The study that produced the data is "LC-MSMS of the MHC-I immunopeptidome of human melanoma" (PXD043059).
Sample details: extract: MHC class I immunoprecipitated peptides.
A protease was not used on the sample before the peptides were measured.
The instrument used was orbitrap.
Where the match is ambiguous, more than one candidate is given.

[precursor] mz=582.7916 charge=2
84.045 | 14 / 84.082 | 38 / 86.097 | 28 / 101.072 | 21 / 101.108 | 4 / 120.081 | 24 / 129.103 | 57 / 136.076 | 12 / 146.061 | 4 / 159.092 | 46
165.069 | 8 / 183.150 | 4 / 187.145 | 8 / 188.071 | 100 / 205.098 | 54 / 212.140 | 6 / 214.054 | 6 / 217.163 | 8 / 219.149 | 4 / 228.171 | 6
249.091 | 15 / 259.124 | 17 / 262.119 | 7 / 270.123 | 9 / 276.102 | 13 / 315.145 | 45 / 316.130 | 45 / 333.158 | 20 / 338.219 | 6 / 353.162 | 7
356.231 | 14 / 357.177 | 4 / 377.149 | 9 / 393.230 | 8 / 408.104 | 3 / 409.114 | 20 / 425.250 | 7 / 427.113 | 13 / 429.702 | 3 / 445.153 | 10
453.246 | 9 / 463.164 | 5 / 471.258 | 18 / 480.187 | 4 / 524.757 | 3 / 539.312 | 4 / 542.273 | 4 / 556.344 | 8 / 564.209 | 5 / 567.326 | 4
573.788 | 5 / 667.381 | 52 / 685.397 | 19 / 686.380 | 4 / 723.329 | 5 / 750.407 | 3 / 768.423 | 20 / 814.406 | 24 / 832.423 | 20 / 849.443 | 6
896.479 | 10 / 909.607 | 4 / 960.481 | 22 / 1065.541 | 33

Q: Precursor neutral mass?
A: Computed: 1163.569 Da. Method: (m/z − 1.00728) × 2.

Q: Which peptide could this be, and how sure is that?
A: KVQDITM(+15.99)QW (confidence 0.99)

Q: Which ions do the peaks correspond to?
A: imm Q-NH3 = 84.05 | imm K-NH3 = 84.08 | imm L/I = 86.10 | imm Q = 101.07 | a1 = 101.11 | imm W = 159.09 | y1 = 205.10 | b2 = 228.17 | y2-H2O = 315.15 | y2-NH3 = 316.13 | y2 = 333.16 | b3-H2O = 338.22 | b3 = 356.23 | int. QDI = 357.18 | int. TM(+15.99)Q = 377.15 | b4-H2O = 453.25 | y3-NH3 = 463.16 | b4 = 471.26 | y3 = 480.19 | y4-NH3 = 564.21 | precursor-H2O++ = 573.79 | b6-H2O = 667.38 | b6 = 685.40 | b7-CH4SO = 768.42 | b7-H2O = 814.41 | b7 = 832.42 | b8 = 960.48

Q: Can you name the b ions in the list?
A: b2, b3, b4, b6, b7 and b8.

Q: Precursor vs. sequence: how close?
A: The error is +3.6 ppm, given a calculated m/z of 582.7895.

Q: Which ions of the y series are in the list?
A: y1, y2 and y3.